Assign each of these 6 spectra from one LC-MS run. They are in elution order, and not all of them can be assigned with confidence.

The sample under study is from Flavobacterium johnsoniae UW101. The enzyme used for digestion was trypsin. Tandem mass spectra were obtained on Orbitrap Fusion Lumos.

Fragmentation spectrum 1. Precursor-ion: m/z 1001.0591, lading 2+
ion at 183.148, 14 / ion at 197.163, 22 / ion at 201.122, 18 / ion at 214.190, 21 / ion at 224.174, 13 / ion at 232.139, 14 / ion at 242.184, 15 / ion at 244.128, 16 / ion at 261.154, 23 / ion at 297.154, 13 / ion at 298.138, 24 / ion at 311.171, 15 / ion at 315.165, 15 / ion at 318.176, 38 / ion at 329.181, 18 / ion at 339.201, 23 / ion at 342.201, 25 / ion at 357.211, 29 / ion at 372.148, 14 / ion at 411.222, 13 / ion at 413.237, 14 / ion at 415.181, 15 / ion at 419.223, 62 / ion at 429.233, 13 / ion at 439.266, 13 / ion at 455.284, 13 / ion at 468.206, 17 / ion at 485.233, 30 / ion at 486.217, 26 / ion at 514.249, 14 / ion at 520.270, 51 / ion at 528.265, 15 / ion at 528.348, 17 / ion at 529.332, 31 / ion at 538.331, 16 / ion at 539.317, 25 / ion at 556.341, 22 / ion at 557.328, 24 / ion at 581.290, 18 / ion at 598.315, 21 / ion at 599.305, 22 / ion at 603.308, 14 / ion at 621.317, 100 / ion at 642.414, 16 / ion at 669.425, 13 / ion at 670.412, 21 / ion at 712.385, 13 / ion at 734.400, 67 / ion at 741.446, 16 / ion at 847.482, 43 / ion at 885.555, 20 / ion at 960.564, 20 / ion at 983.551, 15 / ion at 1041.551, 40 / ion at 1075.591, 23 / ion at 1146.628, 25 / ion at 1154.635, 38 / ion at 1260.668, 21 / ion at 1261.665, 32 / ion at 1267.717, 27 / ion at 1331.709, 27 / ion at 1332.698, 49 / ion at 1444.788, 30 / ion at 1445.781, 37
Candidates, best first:
1) KLN(deam)TVIANADIIITTTGNK: 60%
2) KLNTVIAN(deam)ADIIITTTGNK: 15%
Too few site-determining ions to place the modification firmly.
Fragment matches under the best match:
ion at 183.148, 14 "unassigned" / ion at 197.163, 22 "unassigned" / ion at 201.122, 18 "internal TV" / ion at 214.190, 21 "a2" / ion at 224.174, 13 "b2-H2O" / ion at 232.139, 14 "unassigned" / ion at 242.184, 15 "b2" / ion at 244.128, 16 "y2-NH3" / ion at 261.154, 23 "y2" / ion at 297.154, 13 "unassigned" / ion at 298.138, 24 "unassigned" / ion at 311.171, 15 "unassigned" / ion at 315.165, 15 "unassigned" / ion at 318.176, 38 "y3" / ion at 329.181, 18 "unassigned" / ion at 339.201, 23 "b3-H2O" / ion at 342.201, 25 "internal DII" / ion at 357.211, 29 "b3" / ion at 372.148, 14 "internal ANAD" / ion at 411.222, 13 "unassigned" / ion at 413.237, 14 "internal ADII" / ion at 415.181, 15 "unassigned" / ion at 419.223, 62 "y4" / ion at 429.233, 13 "internal LN(deam)TV" / ion at 439.266, 13 "unassigned" / ion at 455.284, 13 "internal DIII" / ion at 468.206, 17 "unassigned" / ion at 485.233, 30 "unassigned" / ion at 486.217, 26 "unassigned" / ion at 514.249, 14 "unassigned" / ion at 520.270, 51 "y5" / ion at 528.265, 15 "unassigned" / ion at 528.348, 17 "unassigned" / ion at 529.332, 31 "a5" / ion at 538.331, 16 "unassigned" / ion at 539.317, 25 "b5-H2O" / ion at 556.341, 22 "unassigned" / ion at 557.328, 24 "b5" / ion at 581.290, 18 "unassigned" / ion at 598.315, 21 "unassigned" / ion at 599.305, 22 "unassigned" / ion at 603.308, 14 "y6-H2O" / ion at 621.317, 100 "y6" / ion at 642.414, 16 "a6" / ion at 669.425, 13 "unassigned" / ion at 670.412, 21 "b6" / ion at 712.385, 13 "unassigned" / ion at 734.400, 67 "y7" / ion at 741.446, 16 "b7" / ion at 847.482, 43 "y8" / ion at 885.555, 20 "unassigned" / ion at 960.564, 20 "y9" / ion at 983.551, 15 "unassigned" / ion at 1041.551, 40 "b10" / ion at 1075.591, 23 "y10" / ion at 1146.628, 25 "y11" / ion at 1154.635, 38 "b11" / ion at 1260.668, 21 "y12" / ion at 1261.665, 32 "y12 iso1" / ion at 1267.717, 27 "b12" / ion at 1331.709, 27 "y13" / ion at 1332.698, 49 "unassigned" / ion at 1444.788, 30 "y14" / ion at 1445.781, 37 "y14 iso1"

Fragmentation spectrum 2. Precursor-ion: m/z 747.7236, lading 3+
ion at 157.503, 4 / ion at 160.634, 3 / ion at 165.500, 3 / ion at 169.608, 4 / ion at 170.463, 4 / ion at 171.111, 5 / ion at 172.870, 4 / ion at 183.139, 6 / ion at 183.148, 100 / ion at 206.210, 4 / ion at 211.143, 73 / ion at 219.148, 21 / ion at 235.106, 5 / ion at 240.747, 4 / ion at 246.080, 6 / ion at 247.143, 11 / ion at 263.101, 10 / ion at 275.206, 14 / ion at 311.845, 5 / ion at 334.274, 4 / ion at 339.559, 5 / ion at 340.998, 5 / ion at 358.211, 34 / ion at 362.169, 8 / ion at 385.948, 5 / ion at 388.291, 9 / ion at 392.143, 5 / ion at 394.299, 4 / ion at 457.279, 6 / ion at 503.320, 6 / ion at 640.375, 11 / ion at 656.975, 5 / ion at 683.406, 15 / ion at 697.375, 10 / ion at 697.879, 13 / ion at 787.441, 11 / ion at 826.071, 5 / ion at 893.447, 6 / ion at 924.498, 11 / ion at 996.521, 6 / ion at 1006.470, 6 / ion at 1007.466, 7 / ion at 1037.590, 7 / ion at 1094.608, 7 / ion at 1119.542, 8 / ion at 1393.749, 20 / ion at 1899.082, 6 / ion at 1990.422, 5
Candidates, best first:
1) (+26)-ALFVFDEPTTGLHFHDIKK: 85%
Modifications: an acetaldehyde adduct on the N-terminus
Theoretical neutral mass: 2240.1630 Da
Taxon: Flavobacterium johnsoniae
Order not shown by the fragments: A1-L2, F5-E7, P8-T10
Fragment matches:
ion at 157.503, 4 "unassigned" / ion at 160.634, 3 "unassigned" / ion at 165.500, 3 "unassigned" / ion at 169.608, 4 "unassigned" / ion at 170.463, 4 "unassigned" / ion at 171.111, 5 "internal GL" / ion at 172.870, 4 "unassigned" / ion at 183.139, 6 "unassigned" / ion at 183.148, 100 "a2" / ion at 206.210, 4 "unassigned" / ion at 211.143, 73 "b2" / ion at 219.148, 21 "internal FV-CO" / ion at 235.106, 5 "internal FD-CO" / ion at 240.747, 4 "unassigned" / ion at 246.080, 6 "unassigned" / ion at 247.143, 11 "internal FV" / ion at 263.101, 10 "internal FD" / ion at 275.206, 14 "y2" / ion at 311.845, 5 "unassigned" / ion at 334.274, 4 "unassigned" / ion at 339.559, 5 "unassigned" / ion at 340.998, 5 "unassigned" / ion at 358.211, 34 "b3" / ion at 362.169, 8 "internal VFD" / ion at 385.948, 5 "unassigned" / ion at 388.291, 9 "y3" / ion at 392.143, 5 "internal FDE" / ion at 394.299, 4 "unassigned" / ion at 457.279, 6 "b4" / ion at 503.320, 6 "y4" / ion at 640.375, 11 "y5" / ion at 656.975, 5 "unassigned" / ion at 683.406, 15 "unassigned" / ion at 697.375, 10 "y12^2+" / ion at 697.879, 13 "y12^2+ iso1" / ion at 787.441, 11 "y6" / ion at 826.071, 5 "unassigned" / ion at 893.447, 6 "unassigned" / ion at 924.498, 11 "y7" / ion at 996.521, 6 "unassigned" / ion at 1006.470, 6 "unassigned" / ion at 1007.466, 7 "unassigned" / ion at 1037.590, 7 "y8" / ion at 1094.608, 7 "y9" / ion at 1119.542, 8 "unassigned" / ion at 1393.749, 20 "y12" / ion at 1899.082, 6 "unassigned" / ion at 1990.422, 5 "unassigned"

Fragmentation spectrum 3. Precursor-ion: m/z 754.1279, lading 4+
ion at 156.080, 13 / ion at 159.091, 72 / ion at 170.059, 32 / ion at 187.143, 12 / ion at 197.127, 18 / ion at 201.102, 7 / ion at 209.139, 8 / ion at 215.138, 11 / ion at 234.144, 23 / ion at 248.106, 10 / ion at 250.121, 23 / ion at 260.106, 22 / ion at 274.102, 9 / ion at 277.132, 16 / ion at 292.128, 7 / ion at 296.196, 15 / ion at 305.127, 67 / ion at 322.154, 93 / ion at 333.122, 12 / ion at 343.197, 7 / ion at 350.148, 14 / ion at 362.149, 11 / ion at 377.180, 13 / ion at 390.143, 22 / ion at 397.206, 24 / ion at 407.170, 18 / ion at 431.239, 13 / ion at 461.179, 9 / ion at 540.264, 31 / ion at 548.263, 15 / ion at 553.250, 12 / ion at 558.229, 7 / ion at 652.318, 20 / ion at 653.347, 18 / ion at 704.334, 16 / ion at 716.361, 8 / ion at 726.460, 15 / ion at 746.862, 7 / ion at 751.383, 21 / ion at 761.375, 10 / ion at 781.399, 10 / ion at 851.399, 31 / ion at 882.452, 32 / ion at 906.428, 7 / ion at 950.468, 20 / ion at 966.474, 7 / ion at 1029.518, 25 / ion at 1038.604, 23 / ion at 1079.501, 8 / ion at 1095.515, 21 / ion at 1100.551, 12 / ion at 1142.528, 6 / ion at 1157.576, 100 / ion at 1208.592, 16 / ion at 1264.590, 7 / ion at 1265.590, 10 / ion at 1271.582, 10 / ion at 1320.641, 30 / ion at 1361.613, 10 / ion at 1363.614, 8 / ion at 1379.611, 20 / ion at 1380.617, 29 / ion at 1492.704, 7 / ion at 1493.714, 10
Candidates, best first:
1) LTVPGNHFVVASGELIN(deam)GQEVFSADHFK: 90%
Modifications: deamidation on N17
Theoretical neutral mass: 3012.4981 Da
Taxon: Flavobacterium johnsoniae
Order not shown by the fragments: L1-T2, V3-L15, G18-Q19, S23-D25, H26-K28
Fragment matches:
ion at 156.080, 13 "unassigned" / ion at 159.091, 72 "unassigned" / ion at 170.059, 32 "unassigned" / ion at 187.143, 12 "a2" / ion at 197.127, 18 "b2-H2O" / ion at 201.102, 7 "unassigned" / ion at 209.139, 8 "unassigned" / ion at 215.138, 11 "b2" / ion at 234.144, 23 "unassigned" / ion at 248.106, 10 "unassigned" / ion at 250.121, 23 "unassigned" / ion at 260.106, 22 "unassigned" / ion at 274.102, 9 "unassigned" / ion at 277.132, 16 "unassigned" / ion at 292.128, 7 "unassigned" / ion at 296.196, 15 "b3-H2O" / ion at 305.127, 67 "unassigned" / ion at 322.154, 93 "unassigned" / ion at 333.122, 12 "unassigned" / ion at 343.197, 7 "unassigned" / ion at 350.148, 14 "unassigned" / ion at 362.149, 11 "unassigned" / ion at 377.180, 13 "unassigned" / ion at 390.143, 22 "unassigned" / ion at 397.206, 24 "unassigned" / ion at 407.170, 18 "unassigned" / ion at 431.239, 13 "y3" / ion at 461.179, 9 "unassigned" / ion at 540.264, 31 "y9^2+" / ion at 548.263, 15 "unassigned" / ion at 553.250, 12 "unassigned" / ion at 558.229, 7 "unassigned" / ion at 652.318, 20 "unassigned" / ion at 653.347, 18 "unassigned" / ion at 704.334, 16 "y6" / ion at 716.361, 8 "unassigned" / ion at 726.460, 15 "unassigned" / ion at 746.862, 7 "y13^2+" / ion at 751.383, 21 "unassigned" / ion at 761.375, 10 "unassigned" / ion at 781.399, 10 "unassigned" / ion at 851.399, 31 "y7" / ion at 882.452, 32 "unassigned" / ion at 906.428, 7 "unassigned" / ion at 950.468, 20 "y8" / ion at 966.474, 7 "unassigned" / ion at 1029.518, 25 "unassigned" / ion at 1038.604, 23 "unassigned" / ion at 1079.501, 8 "y9" / ion at 1095.515, 21 "unassigned" / ion at 1100.551, 12 "unassigned" / ion at 1142.528, 6 "unassigned" / ion at 1157.576, 100 "unassigned" / ion at 1208.592, 16 "unassigned" / ion at 1264.590, 7 "y11" / ion at 1265.590, 10 "y11 iso1" / ion at 1271.582, 10 "unassigned" / ion at 1320.641, 30 "unassigned" / ion at 1361.613, 10 "y12-H2O" / ion at 1363.614, 8 "unassigned" / ion at 1379.611, 20 "y12" / ion at 1380.617, 29 "y12 iso1" / ion at 1492.704, 7 "y13" / ion at 1493.714, 10 "y13 iso1"

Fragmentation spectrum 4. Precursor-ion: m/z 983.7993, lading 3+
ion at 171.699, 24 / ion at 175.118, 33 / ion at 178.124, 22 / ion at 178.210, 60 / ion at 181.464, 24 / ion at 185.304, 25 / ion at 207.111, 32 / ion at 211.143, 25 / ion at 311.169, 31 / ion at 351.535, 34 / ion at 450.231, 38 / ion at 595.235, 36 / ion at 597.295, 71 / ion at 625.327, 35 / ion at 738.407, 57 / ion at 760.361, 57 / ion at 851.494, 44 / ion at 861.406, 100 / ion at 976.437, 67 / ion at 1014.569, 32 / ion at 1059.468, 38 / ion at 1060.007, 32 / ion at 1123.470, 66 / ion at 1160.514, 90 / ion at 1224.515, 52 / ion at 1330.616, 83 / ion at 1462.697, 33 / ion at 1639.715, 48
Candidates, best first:
1) N(deam)GKNPLLLYAYGSYGITM(ox)DTYFSSTR: 80%
2) NGKN(deam)PLLLYAYGSYGITM(ox)DTYFSSTR: 5%
Too few site-determining ions to place the modification firmly.
Taxon: Flavobacterium johnsoniae
Fragment matches under the best match:
ion at 171.699, 24 "unassigned" / ion at 175.118, 33 "y1" / ion at 178.124, 22 "unassigned" / ion at 178.210, 60 "unassigned" / ion at 181.464, 24 "unassigned" / ion at 185.304, 25 "unassigned" / ion at 207.111, 32 "unassigned" / ion at 211.143, 25 "internal PL" / ion at 311.169, 31 "unassigned" / ion at 351.535, 34 "unassigned" / ion at 450.231, 38 "y4" / ion at 595.235, 36 "unassigned" / ion at 597.295, 71 "y5" / ion at 625.327, 35 "b6" / ion at 738.407, 57 "b7" / ion at 760.361, 57 "y6" / ion at 851.494, 44 "b8" / ion at 861.406, 100 "y7" / ion at 976.437, 67 "y8" / ion at 1014.569, 32 "b9" / ion at 1059.468, 38 "y9-CH4SO" / ion at 1060.007, 32 "unassigned" / ion at 1123.470, 66 "y9" / ion at 1160.514, 90 "y10-CH4SO" / ion at 1224.515, 52 "y10" / ion at 1330.616, 83 "y12-CH4SO" / ion at 1462.697, 33 "unassigned" / ion at 1639.715, 48 "unassigned"

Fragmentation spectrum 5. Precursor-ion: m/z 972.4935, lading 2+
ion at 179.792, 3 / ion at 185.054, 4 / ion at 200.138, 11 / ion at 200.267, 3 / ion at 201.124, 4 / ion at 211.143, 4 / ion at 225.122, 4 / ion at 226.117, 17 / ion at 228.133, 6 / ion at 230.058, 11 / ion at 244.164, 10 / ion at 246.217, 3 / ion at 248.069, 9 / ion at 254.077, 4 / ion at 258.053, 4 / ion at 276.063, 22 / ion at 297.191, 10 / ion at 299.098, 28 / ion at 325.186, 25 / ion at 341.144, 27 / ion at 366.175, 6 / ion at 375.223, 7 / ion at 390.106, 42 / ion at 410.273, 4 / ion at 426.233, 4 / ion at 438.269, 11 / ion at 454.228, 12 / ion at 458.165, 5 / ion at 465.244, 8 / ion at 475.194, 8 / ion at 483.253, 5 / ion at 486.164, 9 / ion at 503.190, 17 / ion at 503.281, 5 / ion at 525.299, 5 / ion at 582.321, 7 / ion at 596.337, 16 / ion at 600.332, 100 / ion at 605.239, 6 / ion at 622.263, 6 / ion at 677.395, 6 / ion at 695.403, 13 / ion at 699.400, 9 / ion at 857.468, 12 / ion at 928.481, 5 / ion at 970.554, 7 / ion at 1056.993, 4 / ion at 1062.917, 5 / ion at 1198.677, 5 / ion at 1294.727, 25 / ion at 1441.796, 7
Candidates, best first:
1) N(deam)C(cam)NIFPGAVISAVPQDLK: 95%
2) NC(cam)N(deam)IFPGAVISAVPQDLK: 5%
Too few site-determining ions to place the modification firmly.
Modifications: deamidation on N1 and carbamidomethylation on C2
Theoretical neutral mass: 1942.9822 Da
Taxon: Flavobacterium johnsoniae
Order not shown by the fragments: N1-C2, P6-V9, S11-A12, D16-K18
Fragment matches under the best match:
ion at 179.792, 3 "unassigned" / ion at 185.054, 4 "unassigned" / ion at 200.138, 11 "internal NI-CO" / ion at 200.267, 3 "unassigned" / ion at 201.124, 4 "internal IS" / ion at 211.143, 4 "unassigned" / ion at 225.122, 4 "unassigned" / ion at 226.117, 17 "internal PQ" / ion at 228.133, 6 "internal NI" / ion at 230.058, 11 "unassigned" / ion at 244.164, 10 "unassigned" / ion at 246.217, 3 "unassigned" / ion at 248.069, 9 "a2" / ion at 254.077, 4 "unassigned" / ion at 258.053, 4 "b2-H2O" / ion at 276.063, 22 "b2" / ion at 297.191, 10 "unassigned" / ion at 299.098, 28 "unassigned" / ion at 325.186, 25 "internal VPQ" / ion at 341.144, 27 "internal PQD" / ion at 366.175, 6 "unassigned" / ion at 375.223, 7 "y3" / ion at 390.106, 42 "b3" / ion at 410.273, 4 "unassigned" / ion at 426.233, 4 "unassigned" / ion at 438.269, 11 "internal PGAVI" / ion at 454.228, 12 "internal PQDL" / ion at 458.165, 5 "unassigned" / ion at 465.244, 8 "unassigned" / ion at 475.194, 8 "a4" / ion at 483.253, 5 "unassigned" / ion at 486.164, 9 "b4-NH3" / ion at 503.190, 17 "b4" / ion at 503.281, 5 "y4" / ion at 525.299, 5 "internal PGAVIS" / ion at 582.321, 7 "y5-H2O" / ion at 596.337, 16 "unassigned" / ion at 600.332, 100 "y5" / ion at 605.239, 6 "unassigned" / ion at 622.263, 6 "unassigned" / ion at 677.395, 6 "unassigned" / ion at 695.403, 13 "unassigned" / ion at 699.400, 9 "y6" / ion at 857.468, 12 "y8" / ion at 928.481, 5 "unassigned" / ion at 970.554, 7 "y9" / ion at 1056.993, 4 "unassigned" / ion at 1062.917, 5 "unassigned" / ion at 1198.677, 5 "unassigned" / ion at 1294.727, 25 "y13" / ion at 1441.796, 7 "y14"

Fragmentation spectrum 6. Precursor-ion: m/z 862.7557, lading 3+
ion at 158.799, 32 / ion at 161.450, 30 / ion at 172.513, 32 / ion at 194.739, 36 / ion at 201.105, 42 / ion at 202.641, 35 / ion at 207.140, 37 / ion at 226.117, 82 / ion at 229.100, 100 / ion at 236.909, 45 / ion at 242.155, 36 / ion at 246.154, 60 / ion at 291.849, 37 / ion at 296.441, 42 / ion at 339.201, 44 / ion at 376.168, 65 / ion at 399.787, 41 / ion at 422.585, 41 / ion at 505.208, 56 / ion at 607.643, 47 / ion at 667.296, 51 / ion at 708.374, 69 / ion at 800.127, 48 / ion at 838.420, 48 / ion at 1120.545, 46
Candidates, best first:
1) (+26)-MAFELPQLPYAYDALEPHIDAR: 40%
Fragment matches:
ion at 158.799, 32 "unassigned" / ion at 161.450, 30 "unassigned" / ion at 172.513, 32 "unassigned" / ion at 194.739, 36 "unassigned" / ion at 201.105, 42 "a2" / ion at 202.641, 35 "unassigned" / ion at 207.140, 37 "unassigned" / ion at 226.117, 82 "unassigned" / ion at 229.100, 100 "b2" / ion at 236.909, 45 "unassigned" / ion at 242.155, 36 "unassigned" / ion at 246.154, 60 "y2" / ion at 291.849, 37 "unassigned" / ion at 296.441, 42 "unassigned" / ion at 339.201, 44 "internal LPQ" / ion at 376.168, 65 "b3" / ion at 399.787, 41 "unassigned" / ion at 422.585, 41 "unassigned" / ion at 505.208, 56 "b4" / ion at 607.643, 47 "unassigned" / ion at 667.296, 51 "unassigned" / ion at 708.374, 69 "y6" / ion at 800.127, 48 "unassigned" / ion at 838.420, 48 "unassigned" / ion at 1120.545, 46 "unassigned"